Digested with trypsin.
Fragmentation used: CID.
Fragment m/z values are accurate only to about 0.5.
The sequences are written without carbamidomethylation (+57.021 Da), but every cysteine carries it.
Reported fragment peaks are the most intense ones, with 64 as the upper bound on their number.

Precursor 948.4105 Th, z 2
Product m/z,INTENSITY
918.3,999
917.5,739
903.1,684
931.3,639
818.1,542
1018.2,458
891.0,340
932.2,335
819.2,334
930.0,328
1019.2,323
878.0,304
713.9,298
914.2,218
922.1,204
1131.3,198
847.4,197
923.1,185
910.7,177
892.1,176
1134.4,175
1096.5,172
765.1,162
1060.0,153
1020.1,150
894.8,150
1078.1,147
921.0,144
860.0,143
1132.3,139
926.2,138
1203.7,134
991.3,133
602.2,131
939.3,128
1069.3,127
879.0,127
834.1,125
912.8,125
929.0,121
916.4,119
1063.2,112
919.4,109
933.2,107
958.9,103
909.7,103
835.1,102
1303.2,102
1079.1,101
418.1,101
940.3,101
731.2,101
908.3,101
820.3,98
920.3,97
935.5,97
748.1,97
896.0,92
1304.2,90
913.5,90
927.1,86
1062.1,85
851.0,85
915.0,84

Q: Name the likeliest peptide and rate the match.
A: DSCDDGDLSISEALEAAK
Estimated confidence: almost certain, 99%

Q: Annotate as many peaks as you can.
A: y4 = 418.1; y6 = 602.2; y7 = 731.2; b7 = 765.1; y8 = 818.1; y8 M+1 = 819.2; y16²⁺ = 847.4; b8-H2O = 860.0; b8 = 878.0; b8 M+1 = 879.0; y17²⁺ = 891.0; y9 = 931.3; y9 M+1 = 932.2; precursor-H2O²⁺ = 939.3; y10 = 1018.2; y10 M+1 = 1019.2; b10 = 1078.1; b10 M+1 = 1079.1; y11 = 1131.3; y11 M+1 = 1132.3; y13 = 1303.2; y13 M+1 = 1304.2

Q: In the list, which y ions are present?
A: y4, y6, y7, y8, y9, y10, y11, y13, y16 and y17.

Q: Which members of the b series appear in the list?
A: b7, b8 and b10.